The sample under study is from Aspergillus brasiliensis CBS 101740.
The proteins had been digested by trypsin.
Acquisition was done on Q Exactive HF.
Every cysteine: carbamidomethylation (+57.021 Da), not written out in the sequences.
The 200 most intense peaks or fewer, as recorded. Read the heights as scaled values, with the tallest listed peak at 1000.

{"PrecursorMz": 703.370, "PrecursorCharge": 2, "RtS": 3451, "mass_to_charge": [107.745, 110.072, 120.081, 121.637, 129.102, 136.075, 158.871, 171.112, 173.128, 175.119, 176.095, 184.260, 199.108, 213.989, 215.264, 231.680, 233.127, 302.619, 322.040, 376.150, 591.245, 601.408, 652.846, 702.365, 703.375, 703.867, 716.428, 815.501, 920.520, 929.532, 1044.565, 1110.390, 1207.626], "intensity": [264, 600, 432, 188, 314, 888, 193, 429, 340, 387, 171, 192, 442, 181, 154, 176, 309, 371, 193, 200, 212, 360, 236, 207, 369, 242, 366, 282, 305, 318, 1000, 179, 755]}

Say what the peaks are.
{"1044.565": "y9", "136.075": "Imm-Y", "1207.626": "y10", "199.108": "b2", "171.112": "a2", "175.119": "y1", "716.428": "y6", "601.408": "y5", "929.532": "y8", "815.501": "y7", "652.846": "y11++", "591.245": "b5", "376.150": "internal PYD"}

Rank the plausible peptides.
TPYDNVDTVLIR
Assignment confidence: very strong, 99%

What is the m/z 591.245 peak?
The peak at m/z 591.245 is assigned to b5, which represents the first 5 residues (TPYDN), charge 1+.

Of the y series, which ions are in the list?
y1, y5, y6, y7, y8, y9, y10 and y11.

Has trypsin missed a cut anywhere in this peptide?
Zero missed sites.

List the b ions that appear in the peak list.
b2 and b5.